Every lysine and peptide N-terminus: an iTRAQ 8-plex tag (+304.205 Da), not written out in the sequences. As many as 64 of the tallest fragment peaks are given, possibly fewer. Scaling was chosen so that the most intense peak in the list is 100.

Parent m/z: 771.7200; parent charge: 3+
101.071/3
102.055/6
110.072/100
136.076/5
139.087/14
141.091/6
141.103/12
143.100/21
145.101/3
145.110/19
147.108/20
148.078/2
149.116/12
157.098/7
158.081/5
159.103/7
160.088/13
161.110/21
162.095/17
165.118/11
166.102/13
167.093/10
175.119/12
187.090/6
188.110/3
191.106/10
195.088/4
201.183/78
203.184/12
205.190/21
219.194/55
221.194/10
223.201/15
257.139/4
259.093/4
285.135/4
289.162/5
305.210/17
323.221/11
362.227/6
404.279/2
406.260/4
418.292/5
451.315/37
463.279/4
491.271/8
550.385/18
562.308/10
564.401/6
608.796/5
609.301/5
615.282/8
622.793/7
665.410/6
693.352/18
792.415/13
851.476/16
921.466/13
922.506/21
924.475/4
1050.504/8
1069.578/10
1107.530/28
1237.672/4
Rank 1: GEAMVEEGHFAGEDVK (90%)
Molecular formula: C86[13C]14H157N25[15N]2O33S
Monoisotopic mass: 2312.1568 Da
Precursor error: -8.1 ppm
Matched intensity: 40%
Bonds covered: 14 of 15
Precursor neutral mass: 2312.138 Da
Residues the ladder does not order: G12-E13
Peak labels:
110.072 immonium H
451.315 y1
1107.530 b8
922.506 y6
550.385 y2
693.352 b4
305.210 tag ion
851.476 y5
921.466 b6
792.415 b5
1069.578 y7
562.308 b3
1050.504 b7
491.271 b2
622.793 b9 2+
102.055 immonium E
362.227 b1
665.410 y3
463.279 a2

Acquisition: The sample derives from Acanthochromis polyacanthus. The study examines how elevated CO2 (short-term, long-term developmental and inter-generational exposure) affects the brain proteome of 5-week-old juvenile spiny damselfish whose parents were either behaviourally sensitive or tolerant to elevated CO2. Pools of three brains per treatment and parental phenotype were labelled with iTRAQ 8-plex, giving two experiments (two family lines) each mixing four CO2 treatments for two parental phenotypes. Experimental condition: material: whole brain; time: juvenile, 5 weeks old; extract: protein, tryptic peptides, SCX fractionated; mixed channels: control and elevated CO2 (short-term, long-term, inter-generational) for sensitive and tolerant parental phenotypes. The digestion used trypsin. Analysis was carried out on Q Exactive HF.